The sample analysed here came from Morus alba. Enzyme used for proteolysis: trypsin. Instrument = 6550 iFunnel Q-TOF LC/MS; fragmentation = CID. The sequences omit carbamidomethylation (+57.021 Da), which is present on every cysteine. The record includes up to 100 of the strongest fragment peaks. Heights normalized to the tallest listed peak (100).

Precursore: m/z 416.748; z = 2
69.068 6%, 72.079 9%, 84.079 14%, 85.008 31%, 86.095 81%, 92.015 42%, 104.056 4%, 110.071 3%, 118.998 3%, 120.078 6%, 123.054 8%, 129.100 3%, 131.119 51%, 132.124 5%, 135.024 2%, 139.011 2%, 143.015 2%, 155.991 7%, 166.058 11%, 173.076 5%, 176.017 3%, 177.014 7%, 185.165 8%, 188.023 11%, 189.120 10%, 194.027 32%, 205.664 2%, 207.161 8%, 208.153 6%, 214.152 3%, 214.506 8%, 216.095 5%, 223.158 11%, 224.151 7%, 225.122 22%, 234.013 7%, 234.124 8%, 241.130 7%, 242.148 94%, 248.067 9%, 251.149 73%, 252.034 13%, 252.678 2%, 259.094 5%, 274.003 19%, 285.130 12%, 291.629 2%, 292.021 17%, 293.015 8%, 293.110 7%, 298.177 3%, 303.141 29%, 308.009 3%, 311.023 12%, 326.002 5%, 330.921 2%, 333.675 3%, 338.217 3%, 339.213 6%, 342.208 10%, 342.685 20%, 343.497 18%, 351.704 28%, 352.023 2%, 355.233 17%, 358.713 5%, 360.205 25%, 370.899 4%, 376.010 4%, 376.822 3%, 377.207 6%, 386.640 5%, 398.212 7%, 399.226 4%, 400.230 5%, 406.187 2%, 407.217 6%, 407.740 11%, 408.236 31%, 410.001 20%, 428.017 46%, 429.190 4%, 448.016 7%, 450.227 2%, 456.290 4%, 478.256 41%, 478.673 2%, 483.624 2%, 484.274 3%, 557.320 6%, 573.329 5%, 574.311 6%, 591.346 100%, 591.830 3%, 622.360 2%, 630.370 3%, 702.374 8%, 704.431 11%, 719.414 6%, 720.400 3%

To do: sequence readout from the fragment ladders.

The precursor ion at m/z 416.748 carries charge 2+, so its neutral mass is 831.481 Da.

y fragments, read from the C-terminus, starting with one water and one proton (19.018):
y(n) 377.207: +358.189 = residues left unassigned
y(n) 478.256: +101.049 = T
y(n) 591.346: +113.090 = L/I
y(n) 719.414: +128.068 = Q
From the last y ion to the whole peptide (MH+): 113.07 = L/I

We read the b series from the N-terminus, starting from a proton (1.007):
b2 242.148: +241.141 = possibly L/I + Q
b3 355.233: +113.085 = L/I
b4 456.290: +101.057 = T
b5 557.320: +101.030 = T
Final b -> MH+ less water: 257.16 = possibly R + T

Reading, N- to C-terminus: LQLTT<257.16> (unresolved stretches are given as masses). Any L could be I.

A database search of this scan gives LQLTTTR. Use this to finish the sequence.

257.16: TR, 257.149 by calculation
Calculated mass 831.481 Da; observed 831.481 Da.

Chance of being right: 98%
Labelled peaks: y3 at 377.207, y4 at 478.256, y5 at 591.346, y6 at 719.414, y6++ at 360.205, b2 at 242.148, b3 at 355.233, b4 at 456.290, b5 at 557.320, y5-H2O at 573.329, y5-NH3 at 574.311, y6-NH3 at 702.374, b2-NH3 at 225.122, a2 at 214.152, precursor-H2O++ at 407.740, precursor-NH3++ at 408.236, immonium L/I at 86.095